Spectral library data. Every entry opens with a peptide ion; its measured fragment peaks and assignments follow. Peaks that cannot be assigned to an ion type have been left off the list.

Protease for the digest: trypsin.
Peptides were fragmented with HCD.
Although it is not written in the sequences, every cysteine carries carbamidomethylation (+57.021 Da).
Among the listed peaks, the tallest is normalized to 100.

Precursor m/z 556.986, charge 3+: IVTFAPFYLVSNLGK
• (120.081,63) [imm F]
• (129.102,16) [y1-18]
• (130.087,10) [y1-17]
• (136.076,100) [imm Y]
• (147.113,11) [y1]
• (169.098,8) [internal-AP]
• (185.165,54) [a2]
• (186.123,6) [y2-18]
• (201.124,12) [internal-VT]
• (202.083,14) [internal-SN]
• (204.134,38) [y2]
• (213.160,18) [b2]
• (217.134,21) [internal-PF-28]
• (219.113,7) [internal-FA]
• (221.129,31) [internal-TF-28]
• (228.135,9) [internal-NL]
• (245.129,23) [internal-PF]
• (249.124,26) [internal-TF]
• (249.161,14) [internal-YL-28]
• (277.155,10) [internal-YL]
• (296.199,10) [b3-18]
• (317.219,24) [y3]
• (320.160,15) [internal-TFA]
• (408.194,24) [internal-PFY]
• (414.234,14) [y4-17]
• (431.265,16) [y4]
• (443.264,10) [b4-18]
• (518.294,56) [y5]
• (532.313,10) [b5]
• (599.352,10) [y6-18]
• (617.362,60) [y6]
• (730.445,27) [y7]
• (893.511,26) [y8]
Probability correct: 0.99

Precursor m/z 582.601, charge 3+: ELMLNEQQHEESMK
• (129.103,24) [y1-18]
• (130.087,23) [y1-17]
• (147.113,36) [y1]
• (215.139,100) [a2]
• (216.098,11) [internal-NE-28]
• (217.137,52) [internal-LM-28]
• (225.123,14) [b2-18]
• (226.083,6) [internal-NE-18]
• (228.134,16) [internal-LN]
• (243.134,33) [b2]
• (244.094,14) [internal-NE]
• (245.132,13) [internal-LM]
• (278.154,14) [y2]
• (356.163,26) [b3-18]
• (357.175,12) [internal-LNE]
• (359.176,9) [internal-MLN]
• (365.185,23) [y3]
• (372.154,10) [y6-17^2]
• (378.141,5) [internal-HEE-18]
• (380.670,5) [y6^2]
• (396.153,5) [internal-HEE]
• (494.228,16) [y4]
• (499.724,7) [y8-18^2]
• (500.216,17) [y8-17^2]
• (523.227,5) [internal-EQQH]
• (564.241,26) [y9-18^2]
• (573.245,16) [y9^2]
• (621.758,24) [y10-17^2]
• (623.270,25) [y5]
• (630.270,52) [y10^2]
• (677.804,6) [y11-18^2]
• (678.303,13) [y11-17^2]
• (686.812,38) [y11^2]
• (752.329,13) [y12^2]
• (752.837,14) [y12^2+i]
• (760.331,39) [y6]
• (870.370,7) [y7-18]
• (871.365,17) [y7-17]
• (888.385,18) [y7]
• (999.420,14) [y8-17]
• (1016.449,12) [y8]
• (1127.478,5) [y9-18]
• (1145.489,11) [y9]
• (1259.538,13) [y10]
Probability correct: 0.99

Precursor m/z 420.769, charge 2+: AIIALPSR
• (70.066,7) [imm P]
• (86.097,100) [imm L/I]
• (112.087,1) [imm R-17]
• (157.134,50) [a2]
• (158.092,2) [y1-17]
• (175.119,11) [y1]
• (185.093,2) [internal-PS]
• (185.129,32) [b2]
• (236.648,2) [y4^2]
• (298.213,6) [b3]
• (342.177,10) [y3-17]
• (359.204,19) [y3]
• (369.250,2) [b4]
• (472.288,12) [y4]
• (543.325,31) [y5]
• (656.409,28) [y6]
Probability correct: 0.95

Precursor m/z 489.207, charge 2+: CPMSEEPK
• (70.066,88) [imm P]
• (84.045,8) [imm E-18]
• (84.082,20) [imm K-17]
• (101.108,5) [imm K]
• (102.056,9) [imm E]
• (104.054,21) [imm M]
• (129.102,32) [y1-18]
• (130.087,12) [y1-17]
• (133.043,45) [a1]
• (147.113,31) [y1]
• (226.155,16) [y2-18]
• (230.097,7) [a2]
• (240.078,4) [b2-18]
• (244.166,100) [y2]
• (258.091,7) [b2]
• (316.133,4) [internal-PMS]
• (346.127,6) [internal-SEE]
• (355.197,12) [y3-18]
• (389.131,13) [b3]
• (409.193,24) [y7^2]
• (480.203,15) [parent-18^2]
• (502.252,5) [y4]
• (571.279,3) [y5-18]
• (574.216,4) [internal-PMSEE]
• (589.283,31) [y5]
• (716.235,6) [b6-18]
• (720.320,23) [y6]
• (817.371,10) [y7]
Probability correct: 0.99

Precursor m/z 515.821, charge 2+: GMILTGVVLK
• (72.082,5) [imm V]
• (84.081,1) [imm K-17]
• (86.097,100) [imm L/I]
• (104.053,1) [imm M]
• (129.103,4) [y1-18]
• (130.086,2) [y1-17]
• (141.066,2) [internal-TG-18]
• (147.113,6) [y1]
• (159.077,6) [internal-TG]
• (161.074,20) [a2]
• (189.069,20) [b2]
• (199.181,10) [internal-IL-28]
• (213.160,1) [internal-VL]
• (215.139,2) [internal-LT]
• (227.175,4) [internal-IL]
• (242.186,1) [y2-18]
• (254.151,1) [internal-LTG-18]
• (256.166,3) [internal-GVV]
• (258.145,7) [internal-TGV]
• (260.197,9) [y2]
• (272.160,2) [internal-LTG]
• (302.153,9) [b3]
• (357.213,5) [internal-TGVV]
• (359.265,6) [y3]
• (371.229,5) [internal-LTGV]
• (412.783,1) [y8-18^2]
• (616.403,19) [y6]
• (711.472,2) [y7-18]
• (729.487,18) [y7]
• (842.570,6) [y8]
Probability correct: 0.99